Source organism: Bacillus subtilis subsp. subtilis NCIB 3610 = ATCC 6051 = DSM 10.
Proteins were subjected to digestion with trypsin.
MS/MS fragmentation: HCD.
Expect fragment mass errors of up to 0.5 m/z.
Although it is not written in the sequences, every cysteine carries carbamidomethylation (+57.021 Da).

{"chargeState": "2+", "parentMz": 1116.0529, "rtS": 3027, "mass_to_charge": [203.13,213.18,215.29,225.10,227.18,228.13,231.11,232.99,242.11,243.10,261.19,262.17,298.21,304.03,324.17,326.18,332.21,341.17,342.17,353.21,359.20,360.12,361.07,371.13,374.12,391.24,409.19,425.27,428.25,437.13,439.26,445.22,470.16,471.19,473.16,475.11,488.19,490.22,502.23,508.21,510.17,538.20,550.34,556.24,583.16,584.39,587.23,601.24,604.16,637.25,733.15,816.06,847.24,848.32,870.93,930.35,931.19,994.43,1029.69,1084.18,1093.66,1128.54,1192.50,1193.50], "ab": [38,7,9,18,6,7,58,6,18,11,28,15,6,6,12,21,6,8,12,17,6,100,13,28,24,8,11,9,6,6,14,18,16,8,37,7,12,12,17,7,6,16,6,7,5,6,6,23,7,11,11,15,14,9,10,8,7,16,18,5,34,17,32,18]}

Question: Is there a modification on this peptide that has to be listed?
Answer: Affirmative: oxidation on M12.

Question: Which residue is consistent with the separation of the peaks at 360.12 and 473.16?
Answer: The residue mass of leucine or isoleucine (L/I) is 113.08, which matches the gap of 113.04.

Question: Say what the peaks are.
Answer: a2 at 203.13, b2-H2O at 213.18, b2 at 231.11, a3 at 332.21, b3-H2O at 342.17, b3 at 360.12, a4 at 445.22, b4 at 473.16, y4 at 475.11, b5-H2O at 583.16, b5-NH3 at 584.39, y5-NH3 at 587.23, b5 at 601.24, y5 at 604.16, y14²⁺ at 816.06, y7 at 847.24, y7 13C at 848.32, y15-H2O²⁺ at 870.93, y8 at 994.43, y9 at 1093.66, y10 at 1192.50, y10 13C at 1193.50

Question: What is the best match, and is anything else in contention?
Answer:
* VMELQPDLIVVM(ox)NEENVDK, probability 99%